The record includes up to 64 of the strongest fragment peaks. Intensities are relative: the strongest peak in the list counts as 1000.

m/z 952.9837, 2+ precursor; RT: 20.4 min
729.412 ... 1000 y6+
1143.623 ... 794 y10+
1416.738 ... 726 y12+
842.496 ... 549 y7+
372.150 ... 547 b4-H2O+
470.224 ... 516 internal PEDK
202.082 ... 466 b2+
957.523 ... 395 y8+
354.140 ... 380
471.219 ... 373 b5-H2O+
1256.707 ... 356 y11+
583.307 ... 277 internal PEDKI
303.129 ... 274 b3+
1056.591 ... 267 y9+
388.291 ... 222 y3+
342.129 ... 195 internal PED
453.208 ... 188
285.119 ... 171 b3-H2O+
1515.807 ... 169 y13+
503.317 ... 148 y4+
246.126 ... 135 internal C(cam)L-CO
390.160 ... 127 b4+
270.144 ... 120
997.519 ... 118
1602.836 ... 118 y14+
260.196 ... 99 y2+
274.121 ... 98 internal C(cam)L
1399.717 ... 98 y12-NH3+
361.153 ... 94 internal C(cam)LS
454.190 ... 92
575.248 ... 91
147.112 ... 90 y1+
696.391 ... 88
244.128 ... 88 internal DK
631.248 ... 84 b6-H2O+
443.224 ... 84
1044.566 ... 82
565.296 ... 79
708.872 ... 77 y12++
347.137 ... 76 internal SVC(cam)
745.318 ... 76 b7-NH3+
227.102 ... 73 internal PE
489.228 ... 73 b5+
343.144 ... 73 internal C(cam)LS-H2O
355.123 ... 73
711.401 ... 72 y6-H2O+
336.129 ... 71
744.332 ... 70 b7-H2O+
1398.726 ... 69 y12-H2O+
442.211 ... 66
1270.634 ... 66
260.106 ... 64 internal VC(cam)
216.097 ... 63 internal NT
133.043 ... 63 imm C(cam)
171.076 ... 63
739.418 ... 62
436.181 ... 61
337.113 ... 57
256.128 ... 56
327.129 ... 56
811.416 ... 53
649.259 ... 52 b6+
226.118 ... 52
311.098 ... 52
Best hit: SNTSVC(cam)LSVDLPEDKIK (99%)
Modifications: carbamidomethylation on C6
Elemental formula: C80H137N21O30S
Precursor error: -1.7 ppm
Intensity explained: 82%
Bond coverage: 14 of 16
Protein's organism: Acetivibrio thermocellus
Observed mass: 1903.953 Da
Order taken from the database: S1-N2, P12-E13

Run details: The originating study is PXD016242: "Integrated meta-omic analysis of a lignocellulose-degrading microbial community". Sample conditions: organism: SEM1b microbial consortium (Ruminiclostridium thermocellum, Coprothermobacter proteolyticus, Methanothermobacter thermautotrophicus and others); material: cells from culture; medium: spruce cellulose medium; time: 18 h. Digestion was done with trypsin. Acquisition details: instrument Q Exactive, fragmentation HCD.